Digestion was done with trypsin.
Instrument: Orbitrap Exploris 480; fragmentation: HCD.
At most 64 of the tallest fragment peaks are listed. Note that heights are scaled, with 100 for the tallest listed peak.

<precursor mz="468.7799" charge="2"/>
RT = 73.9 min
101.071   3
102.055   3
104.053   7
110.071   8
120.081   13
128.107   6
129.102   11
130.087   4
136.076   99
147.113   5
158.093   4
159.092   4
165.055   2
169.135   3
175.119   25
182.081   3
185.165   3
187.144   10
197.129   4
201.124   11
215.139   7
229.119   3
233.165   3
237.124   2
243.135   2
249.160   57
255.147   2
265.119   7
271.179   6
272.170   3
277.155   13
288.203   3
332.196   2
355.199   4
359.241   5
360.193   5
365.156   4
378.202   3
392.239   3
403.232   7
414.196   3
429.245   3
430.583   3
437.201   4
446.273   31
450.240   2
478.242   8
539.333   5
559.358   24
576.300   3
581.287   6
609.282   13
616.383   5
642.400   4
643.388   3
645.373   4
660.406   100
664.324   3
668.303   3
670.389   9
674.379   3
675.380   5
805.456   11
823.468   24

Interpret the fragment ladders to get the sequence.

Since the precursor at m/z 468.7799 has charge 2+, its neutral mass is 935.545 Da.

Series: y; read from: C-terminus; start: water plus a proton (19.018):
y1 175.119: +156.101 = R
y2 288.203: +113.084 = L/I
y3 359.241: +71.038 = A
y4 446.273: +87.032 = S
y5 559.358: +113.085 = L/I
y6 660.406: +101.048 = T
y7 823.468: +163.062 = Y
Subtract the last y ion from the whole peptide (MH+): 113.08 = L/I

b ions in order from the N-terminus, measured from a proton (1.007):
b2 277.155: +276.148 = possibly L/I + Y
b3 378.202: +101.047 = T

Record: peptide LYTLSALR, matched; mass 935.544 Da, calculated. The ladders do not distinguish L from I.

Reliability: confident, 99%
Peak labels: [(136.076, "immonium Y"), (158.093, "y1-NH3"), (175.119, "y1"), (187.144, "int TL-CO"), (197.129, "int TL-H2O"), (201.124, "int LS"), (215.139, "int TL"), (237.124, "int YT-CO"), (249.160, "a2"), (265.119, "int YT"), (271.179, "y2-NH3"), (277.155, "b2"), (288.203, "y2"), (359.241, "y3"), (360.193, "b3-H2O"), (378.202, "b3"), (403.232, "y7-H2O++"), (429.245, "y4-NH3"), (446.273, "y4"), (559.358, "y5"), (642.400, "y6-H2O"), (660.406, "y6"), (805.456, "y7-H2O"), (823.468, "y7")]